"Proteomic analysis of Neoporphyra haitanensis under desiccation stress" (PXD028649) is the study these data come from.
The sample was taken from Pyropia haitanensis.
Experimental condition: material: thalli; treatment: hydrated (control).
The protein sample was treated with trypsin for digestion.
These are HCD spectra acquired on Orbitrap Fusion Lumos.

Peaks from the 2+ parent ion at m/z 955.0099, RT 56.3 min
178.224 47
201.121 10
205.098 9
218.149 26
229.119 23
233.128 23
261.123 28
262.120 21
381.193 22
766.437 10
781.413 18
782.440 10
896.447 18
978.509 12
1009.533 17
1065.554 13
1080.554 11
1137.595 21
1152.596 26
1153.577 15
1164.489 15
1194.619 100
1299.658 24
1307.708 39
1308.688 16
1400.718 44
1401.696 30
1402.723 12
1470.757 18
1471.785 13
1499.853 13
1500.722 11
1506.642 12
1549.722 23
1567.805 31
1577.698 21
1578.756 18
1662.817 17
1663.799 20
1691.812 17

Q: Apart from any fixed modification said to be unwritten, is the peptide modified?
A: Negative.

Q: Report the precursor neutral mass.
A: 1908.005 Da [(m/z − 1.00728) × 2].

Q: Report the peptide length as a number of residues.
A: Number of residues: 17.

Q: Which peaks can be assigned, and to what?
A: 201.121 (a_2); 229.119 (b_2); 781.413 (y_6); 896.447 (y_7); 1009.533 (y_8); 1080.554 (y_9); 1137.595 (y_10); 1194.619 (y_11); 1307.708 (y_12); 1470.757 (y_13); 1567.805 (y_14)

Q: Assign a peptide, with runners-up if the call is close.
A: VELPYLGGAIDTTLQYR
Certainty: 99%
Could also be: none

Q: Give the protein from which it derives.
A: Uncharacterized protein (I4F81_010761, A0ACC3CDX1, Pyropia yezoensis), residues 441 to 457.

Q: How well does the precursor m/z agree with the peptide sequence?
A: The theoretical value, m/z 955.0069, yields a relative error of +3.1 ppm.